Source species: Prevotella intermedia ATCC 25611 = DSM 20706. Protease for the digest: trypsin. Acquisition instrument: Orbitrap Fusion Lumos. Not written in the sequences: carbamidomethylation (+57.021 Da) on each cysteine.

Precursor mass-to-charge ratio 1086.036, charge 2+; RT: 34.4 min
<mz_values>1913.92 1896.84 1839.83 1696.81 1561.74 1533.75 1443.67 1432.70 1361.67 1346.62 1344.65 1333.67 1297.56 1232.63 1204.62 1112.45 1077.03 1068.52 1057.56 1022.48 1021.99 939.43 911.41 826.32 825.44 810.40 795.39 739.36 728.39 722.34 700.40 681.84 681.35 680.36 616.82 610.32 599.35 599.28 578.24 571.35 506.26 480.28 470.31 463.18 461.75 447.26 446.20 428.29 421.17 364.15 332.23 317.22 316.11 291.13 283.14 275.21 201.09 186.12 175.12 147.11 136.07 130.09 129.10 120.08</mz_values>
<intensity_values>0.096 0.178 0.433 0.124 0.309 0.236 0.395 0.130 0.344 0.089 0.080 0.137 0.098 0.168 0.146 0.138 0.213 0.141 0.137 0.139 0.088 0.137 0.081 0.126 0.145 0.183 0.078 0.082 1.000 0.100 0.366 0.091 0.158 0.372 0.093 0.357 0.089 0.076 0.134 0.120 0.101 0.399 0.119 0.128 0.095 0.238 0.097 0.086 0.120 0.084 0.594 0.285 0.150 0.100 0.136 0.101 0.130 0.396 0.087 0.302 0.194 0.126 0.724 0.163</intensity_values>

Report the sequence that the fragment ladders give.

The precursor ion at m/z 1086.036 carries charge 2+, so its neutral mass is 2170.057 Da.

y series | from C-terminus | start H2O + H+ (19.018):
y1 147.11: +128.09 = K
y2 275.21: +128.10 = K
y3 332.23: +57.02 = G
y4 447.26: +115.03 = D
y5 610.32: +163.06 = Y
y6 739.36: +129.04 = E
y7 810.40: +71.04 = A
y8 939.43: +129.03 = E
y ion 1346.62: +407.19 = a gap (residues unknown)
y ion 1443.67: +97.05 = P
Remaining mass between the last y ion and MH+: 727.39 = a gap (residues unknown)

The b series is read from the N-terminus and starts from a proton (1.007):
b ion 470.31: +469.30 = a gap (residues unknown)
b ion 599.35: +129.04 = E
b ion 728.39: +129.04 = E
b ion 825.44: +97.05 = P
b ion 1232.63: +407.19 = a gap (residues unknown)
b ion 1361.67: +129.04 = E
b ion 1432.70: +71.03 = A
b ion 1561.74: +129.04 = E
b ion 1839.83: +278.09 = possibly D + Y, or F + M, or M + M(+15.99)
b ion 1896.84: +57.01 = G
Remaining mass between the last b ion and MH+ - H2O: 256.21 = a gap (residues unknown)

The steps fix [469.30]EEP[407.19]EAEYDGKK, where a mass stands for residues that they leave open.

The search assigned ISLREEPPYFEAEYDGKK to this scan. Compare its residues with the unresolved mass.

ISLR weighs 469.301, for the gap of 469.30.
PYF weighs 407.185, for the gap of 407.19.
Total: 2170.058 Da calculated, 2170.057 Da from the precursor.

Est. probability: 0.99
Fragment annotation: Imm-F 120.08, y1-H2O+ 129.10, y1-NH3+ 130.09, Imm-Y 136.07, y1+ 147.11, internal GK 186.12, internal EA 201.09, y2+ 275.21, y3+ 332.23, internal AEY 364.15, y4+ 447.26, b4+ 470.31, a5+ 571.35, b5+ 599.35, y5+ 610.32, b10++ 616.82, a6+ 700.40, y12++ 722.34, b6+ 728.39, y6+ 739.36, y7+ 810.40, b7+ 825.44, b15-H2O++ 911.41, y8+ 939.43, precursor-H2O++ 1077.03, a10+ 1204.62, b10+ 1232.63, a11+ 1333.67, b11-NH3+ 1344.65, y11+ 1346.62, b11+ 1361.67, b12+ 1432.70, y12+ 1443.67, a13+ 1533.75, b13+ 1561.74, b15+ 1839.83, b16+ 1896.84